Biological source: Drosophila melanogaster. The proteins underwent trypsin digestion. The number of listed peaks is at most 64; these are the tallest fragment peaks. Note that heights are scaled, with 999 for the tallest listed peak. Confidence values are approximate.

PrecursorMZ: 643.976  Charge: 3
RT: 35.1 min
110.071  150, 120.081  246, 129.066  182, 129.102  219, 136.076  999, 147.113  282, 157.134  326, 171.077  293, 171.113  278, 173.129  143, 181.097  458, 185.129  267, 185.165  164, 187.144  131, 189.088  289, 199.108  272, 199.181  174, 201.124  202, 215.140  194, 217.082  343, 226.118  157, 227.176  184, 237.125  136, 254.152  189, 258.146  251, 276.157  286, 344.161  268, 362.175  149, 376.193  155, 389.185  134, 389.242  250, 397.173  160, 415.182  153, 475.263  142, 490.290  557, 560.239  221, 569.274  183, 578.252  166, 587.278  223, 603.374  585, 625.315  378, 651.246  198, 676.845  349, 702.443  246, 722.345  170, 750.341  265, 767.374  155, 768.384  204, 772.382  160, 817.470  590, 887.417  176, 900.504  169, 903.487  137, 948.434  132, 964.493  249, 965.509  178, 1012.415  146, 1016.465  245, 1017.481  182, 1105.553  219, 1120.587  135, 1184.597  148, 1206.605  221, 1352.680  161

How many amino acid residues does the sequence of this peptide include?
Residues: 17.

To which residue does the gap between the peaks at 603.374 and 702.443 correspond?
gap=99.069; residue=valine (V); residue mass=99.068

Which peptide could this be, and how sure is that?
TDPTYPAGYM[Oxidation]DVITLEK
P(correct): 0.99
Other possibilities: none

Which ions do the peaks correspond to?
[(147.113, "y1"), (276.157, "y2"), (389.242, "y3"), (490.290, "y4"), (603.374, "y5"), (702.443, "y6"), (817.470, "y7"), (1184.597, "y10"), (1352.680, "y12"), (676.845, "y12^2+"), (217.082, "b2"), (415.182, "b4"), (578.252, "b5"), (129.102, "y1-H2O"), (258.146, "y2-H2O"), (900.504, "y8-CH4SO"), (1120.587, "y10-CH4SO"), (397.173, "b4-H2O"), (560.239, "b5-H2O"), (189.088, "a2"), (129.066, "internal-AG"), (171.113, "internal-PT-CO"), (181.097, "internal-PT-H2O"), (187.144, "internal-IT-CO"), (199.108, "internal-PT"), (215.140, "internal-IT"), (226.118, "internal-PAG"), (344.161, "internal-PTY-H2O"), (362.175, "internal-PTY"), (389.185, "internal-YPAG"), (651.246, "internal-PAGYM[Oxidation]D"), (136.076, "Y immonium")]

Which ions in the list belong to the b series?
b2, b4 and b5.

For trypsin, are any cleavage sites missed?
There are none.